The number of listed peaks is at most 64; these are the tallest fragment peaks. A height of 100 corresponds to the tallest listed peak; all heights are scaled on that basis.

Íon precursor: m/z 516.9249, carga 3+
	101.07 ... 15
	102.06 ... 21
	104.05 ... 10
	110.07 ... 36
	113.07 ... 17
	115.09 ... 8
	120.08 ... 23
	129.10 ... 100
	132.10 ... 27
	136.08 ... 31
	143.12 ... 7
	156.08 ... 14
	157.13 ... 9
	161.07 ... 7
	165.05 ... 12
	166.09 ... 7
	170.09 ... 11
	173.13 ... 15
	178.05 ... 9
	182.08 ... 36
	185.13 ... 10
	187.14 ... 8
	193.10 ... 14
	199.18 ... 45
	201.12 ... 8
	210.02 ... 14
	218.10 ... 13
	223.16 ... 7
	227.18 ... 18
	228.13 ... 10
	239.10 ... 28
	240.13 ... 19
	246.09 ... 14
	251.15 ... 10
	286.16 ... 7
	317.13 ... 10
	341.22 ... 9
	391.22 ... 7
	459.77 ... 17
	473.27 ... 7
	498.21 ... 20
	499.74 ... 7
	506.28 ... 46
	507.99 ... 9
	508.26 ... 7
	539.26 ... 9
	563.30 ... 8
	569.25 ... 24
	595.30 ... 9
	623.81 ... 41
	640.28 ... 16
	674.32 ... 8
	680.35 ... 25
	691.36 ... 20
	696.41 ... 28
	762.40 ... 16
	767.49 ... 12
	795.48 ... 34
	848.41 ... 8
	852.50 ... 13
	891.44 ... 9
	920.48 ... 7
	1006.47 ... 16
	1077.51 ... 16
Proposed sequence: ILNMADEAGQPHRP 0.99
Modifications: none
Elemental formula: C65H105N21O21S
Calculated monoisotopic mass: 1547.7515 Da
Precursor error: +0.9 ppm
Share of listed intensity explained: 28%
Bond coverage: 8 of 13
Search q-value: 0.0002
Protein: RING finger protein 141 (RNF141, Q8WVD5)
Residues: 217-230
Protein's organism: Homo sapiens
Stretches of unproven order: G9-Q10, P11-P14
Annotation:
	101.07 ... 15 [imm. Q]
	102.06 ... 21 [imm. E]
	104.05 ... 10 [imm. M]
	110.07 ... 36 [imm. H]
	113.07 ... 17 [n/a]
	115.09 ... 8 [n/a]
	120.08 ... 23 [n/a]
	129.10 ... 100 [n/a]
	132.10 ... 27 [n/a]
	136.08 ... 31 [n/a]
	143.12 ... 7 [n/a]
	156.08 ... 14 [n/a]
	157.13 ... 9 [n/a]
	161.07 ... 7 [n/a]
	165.05 ... 12 [n/a]
	166.09 ... 7 [n/a]
	170.09 ... 11 [n/a]
	173.13 ... 15 [n/a]
	178.05 ... 9 [n/a]
	182.08 ... 36 [n/a]
	185.13 ... 10 [n/a]
	187.14 ... 8 [n/a]
	193.10 ... 14 [n/a]
	199.18 ... 45 [a2]
	201.12 ... 8 [n/a]
	210.02 ... 14 [n/a]
	218.10 ... 13 [n/a]
	223.16 ... 7 [n/a]
	227.18 ... 18 [b2]
	228.13 ... 10 [n/a]
	239.10 ... 28 [n/a]
	240.13 ... 19 [n/a]
	246.09 ... 14 [n/a]
	251.15 ... 10 [n/a]
	286.16 ... 7 [n/a]
	317.13 ... 10 [int NMA]
	341.22 ... 9 [b3]
	391.22 ... 7 [y3-H2O]
	459.77 ... 17 [n/a]
	473.27 ... 7 [n/a]
	498.21 ... 20 [n/a]
	499.74 ... 7 [n/a]
	506.28 ... 46 [y4]
	507.99 ... 9 [n/a]
	508.26 ... 7 [n/a]
	539.26 ... 9 [y10++]
	563.30 ... 8 [n/a]
	569.25 ... 24 [n/a]
	595.30 ... 9 [n/a]
	623.81 ... 41 [n/a]
	640.28 ... 16 [n/a]
	674.32 ... 8 [n/a]
	680.35 ... 25 [n/a]
	691.36 ... 20 [y6]
	696.41 ... 28 [n/a]
	762.40 ... 16 [y7]
	767.49 ... 12 [n/a]
	795.48 ... 34 [n/a]
	848.41 ... 8 [n/a]
	852.50 ... 13 [n/a]
	891.44 ... 9 [y8]
	920.48 ... 7 [n/a]
	1006.47 ... 16 [y9]
	1077.51 ... 16 [y10]

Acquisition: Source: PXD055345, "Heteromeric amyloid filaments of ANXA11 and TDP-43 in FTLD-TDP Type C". The sample analysed here came from Homo sapiens. Sample details: material: prefrontal cortex, sarkosyl-insoluble filament extract; clinical group: FTLD-TDP type C; extract: sarkosyl-insoluble, chymotrypsin digest; fraction: 3. The sample was digested using chymotrypsin. Precursors were fragmented using HCD; instrument: Q Exactive Plus.